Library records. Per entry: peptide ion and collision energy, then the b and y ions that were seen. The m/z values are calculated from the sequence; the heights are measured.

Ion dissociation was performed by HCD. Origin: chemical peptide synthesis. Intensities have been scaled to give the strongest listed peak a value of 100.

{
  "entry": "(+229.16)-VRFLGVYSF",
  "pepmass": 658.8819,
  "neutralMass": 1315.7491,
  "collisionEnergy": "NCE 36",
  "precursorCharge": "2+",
  "peakList": {"901.582": [100, "b6"], "532.826": [88, "b7++"], "253.118": [73, "y2"], "451.295": [65, "b6++"], "166.086": [62, "y1"], "576.342": [58, "b8++"], "802.514": [52, "b5"], "401.760": [43, "b5++"], "1064.645": [40, "b7"], "745.492": [10, "b4"], "988.525": [10, "y8"], "1151.677": [10, "b8"], "329.239": [8, "b1"], "416.182": [8, "y3"], "485.340": [8, "b2"], "373.250": [5, "b4++"], "632.408": [5, "b3"]}
}

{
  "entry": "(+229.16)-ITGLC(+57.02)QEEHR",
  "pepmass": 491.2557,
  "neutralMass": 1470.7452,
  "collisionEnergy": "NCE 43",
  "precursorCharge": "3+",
  "peakList": {"501.323": [100, "b3"], "175.119": [48, "y1"], "312.178": [34, "y2"], "444.302": [28, "b2"], "343.254": [26, "b1"], "614.407": [26, "b4"], "570.263": [14, "y4"], "441.220": [12, "y3"], "698.322": [11, "y5"], "858.352": [6, "y6"], "156.593": [3, "y2++"], "774.438": [3, "b5"]}
}

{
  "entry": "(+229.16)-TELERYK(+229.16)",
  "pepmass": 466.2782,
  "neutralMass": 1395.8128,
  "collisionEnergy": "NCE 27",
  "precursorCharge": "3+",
  "peakList": {"469.287": [100, "y5++"], "460.260": [76, "b2"], "376.276": [72, "y1"], "348.224": [65, "y3++"], "429.748": [65, "b5++"], "539.339": [49, "y2"], "573.345": [41, "b3"], "702.387": [29, "b4"], "511.279": [18, "b6++"]}
}

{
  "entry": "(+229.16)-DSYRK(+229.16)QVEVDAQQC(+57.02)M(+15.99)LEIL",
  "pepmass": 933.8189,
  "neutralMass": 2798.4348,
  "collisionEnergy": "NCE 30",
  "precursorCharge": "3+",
  "peakList": {"839.962": [100, "b10++"], "939.510": [40, "b12++"], "1003.539": [35, "b13++"], "345.197": [20, "b1"], "732.914": [20, "b8++"], "245.186": [19, "y2"], "875.480": [18, "b11++"], "1278.135": [17, "b17++"], "1083.554": [14, "b14++"], "1157.072": [13, "b15++"], "751.394": [11, "b4"], "132.102": [8, "y1"], "782.448": [8, "b9++"], "668.393": [5, "b7++"], "618.859": [4, "b6++"], "1213.614": [4, "b16++"], "432.229": [2, "b2"]}
}